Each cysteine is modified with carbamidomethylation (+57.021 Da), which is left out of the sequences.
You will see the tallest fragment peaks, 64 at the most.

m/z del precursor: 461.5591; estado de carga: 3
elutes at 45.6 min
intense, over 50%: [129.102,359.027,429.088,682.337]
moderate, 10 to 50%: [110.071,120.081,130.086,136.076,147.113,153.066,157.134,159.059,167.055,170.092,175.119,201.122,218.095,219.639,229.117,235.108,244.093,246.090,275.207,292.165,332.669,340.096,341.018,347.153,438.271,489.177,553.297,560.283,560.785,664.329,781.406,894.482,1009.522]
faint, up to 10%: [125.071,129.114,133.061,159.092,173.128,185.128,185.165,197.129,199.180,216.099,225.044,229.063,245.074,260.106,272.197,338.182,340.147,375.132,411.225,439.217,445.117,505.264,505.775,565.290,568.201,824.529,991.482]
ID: NMQDLVEDYKK
Certainty: near certain, 99%
Theoretical neutral mass: 1381.6548 Da | Mass error: +0.5 ppm
Peak assignments:
ion	m/z
y(1)-H2O	129.102
y(1)-NH3	130.086
imm. Y	136.076
y(1)	147.113
a(2)	218.095
y(3)²⁺	219.639
b(2)-NH3	229.063
b(2)	246.090
y(2)	275.207
y(5)-H2O²⁺	332.669
MQD internal	375.132
y(3)	438.271
b(4)	489.177
y(8)²⁺	505.264
y(4)	553.297
y(9)-H2O²⁺	560.283
y(9)-NH3²⁺	560.785
y(5)-H2O	664.329
y(5)	682.337
y(6)	781.406
y(7)	894.482
y(8)	1009.522

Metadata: The sample comes from Homo sapiens. Sample details: material: laser-microdissected kidney biopsy tissue (FFPE); clinical group: idiopathic nephrotic syndrome. Digested with trypsin. The fragmentation method was HCD, and the measurements were made on Orbitrap Exploris 480.